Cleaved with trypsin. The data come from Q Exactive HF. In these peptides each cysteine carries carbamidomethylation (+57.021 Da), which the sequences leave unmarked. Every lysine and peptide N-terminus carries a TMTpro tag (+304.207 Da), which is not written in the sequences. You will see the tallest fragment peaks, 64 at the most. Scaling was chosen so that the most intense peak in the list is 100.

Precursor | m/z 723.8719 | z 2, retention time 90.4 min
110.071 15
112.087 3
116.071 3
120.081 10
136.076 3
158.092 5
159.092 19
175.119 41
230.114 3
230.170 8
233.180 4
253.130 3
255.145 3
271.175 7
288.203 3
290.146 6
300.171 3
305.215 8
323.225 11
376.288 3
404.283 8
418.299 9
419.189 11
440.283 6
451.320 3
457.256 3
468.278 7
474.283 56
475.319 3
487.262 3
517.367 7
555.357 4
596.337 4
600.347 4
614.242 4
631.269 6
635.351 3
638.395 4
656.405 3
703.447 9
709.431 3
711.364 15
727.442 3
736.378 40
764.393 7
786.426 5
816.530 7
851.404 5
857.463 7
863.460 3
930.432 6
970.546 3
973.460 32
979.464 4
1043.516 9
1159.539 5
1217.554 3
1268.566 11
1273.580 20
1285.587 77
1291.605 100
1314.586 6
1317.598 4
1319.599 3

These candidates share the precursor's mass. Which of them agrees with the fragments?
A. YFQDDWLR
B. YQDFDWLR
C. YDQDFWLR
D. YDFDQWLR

(B)
Per candidate, the matched b and y ions number 7 for A, 11 for B, 9 for C and 7 for D.

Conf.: near certain
Peaks accounted for: [(112.087, "immonium R-NH3"), (120.081, "immonium F"), (136.076, "immonium Y"), (158.092, "y(1)-NH3"), (159.092, "immonium W"), (175.119, "y(1)"), (271.175, "y(2)-NH3"), (288.203, "y(2)"), (305.215, "cleaved tag"), (440.283, "a(1)"), (457.256, "y(3)-NH3"), (468.278, "b(1)"), (474.283, "y(3)"), (596.337, "b(2)"), (711.364, "b(3)"), (736.378, "y(5)"), (851.404, "y(6)"), (973.460, "b(5)"), (979.464, "y(7)"), (1159.539, "b(6)")]